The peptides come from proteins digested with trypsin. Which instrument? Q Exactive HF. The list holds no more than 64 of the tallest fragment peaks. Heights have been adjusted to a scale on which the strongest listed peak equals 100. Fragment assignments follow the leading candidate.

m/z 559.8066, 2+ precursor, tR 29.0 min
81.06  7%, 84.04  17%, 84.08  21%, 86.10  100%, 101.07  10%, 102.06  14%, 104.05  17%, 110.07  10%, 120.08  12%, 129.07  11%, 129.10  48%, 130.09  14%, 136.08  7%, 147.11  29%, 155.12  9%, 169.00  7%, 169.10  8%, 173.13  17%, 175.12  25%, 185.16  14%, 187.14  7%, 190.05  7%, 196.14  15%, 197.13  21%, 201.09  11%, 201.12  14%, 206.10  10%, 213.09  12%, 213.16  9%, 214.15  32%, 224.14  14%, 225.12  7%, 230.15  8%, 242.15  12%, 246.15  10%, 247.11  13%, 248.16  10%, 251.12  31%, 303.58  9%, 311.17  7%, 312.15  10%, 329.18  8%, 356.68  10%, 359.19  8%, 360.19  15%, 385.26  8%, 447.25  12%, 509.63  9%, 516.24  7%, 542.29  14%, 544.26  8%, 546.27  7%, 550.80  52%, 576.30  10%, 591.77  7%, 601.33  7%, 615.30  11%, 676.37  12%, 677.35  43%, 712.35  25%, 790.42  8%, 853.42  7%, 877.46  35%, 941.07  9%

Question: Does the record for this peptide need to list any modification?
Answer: The answer is no.

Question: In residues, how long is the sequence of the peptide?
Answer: 10 residues.

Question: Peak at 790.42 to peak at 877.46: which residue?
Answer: The difference is 87.04, which corresponds to serine (S), residue mass 87.03.

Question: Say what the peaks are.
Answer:
| m/z | ion |
|---|---|
| 84.04 | immonium E-H2O |
| 84.08 | immonium K-NH3 |
| 86.10 | immonium L/I |
| 101.07 | a1 |
| 102.06 | immonium E |
| 129.10 | y1-H2O |
| 130.09 | y1-NH3 |
| 147.11 | y1 |
| 173.13 | int. LS-CO |
| 201.09 | int. EA |
| 201.12 | int. LS |
| 214.15 | a2 |
| 224.14 | b2-H2O |
| 225.12 | b2-NH3 |
| 230.15 | y2-H2O |
| 242.15 | b2 |
| 248.16 | y2 |
| 311.17 | b3-H2O |
| 312.15 | b3-NH3 |
| 329.18 | b3 |
| 359.19 | y3-NH3 |
| 447.25 | y4 |
| 550.80 | precursor-H2O^2 |
| 576.30 | y5 |
| 677.35 | y6 |
| 790.42 | y7 |
| 877.46 | y8 |

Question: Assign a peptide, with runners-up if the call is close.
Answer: QLSLTEAQTK (0.99)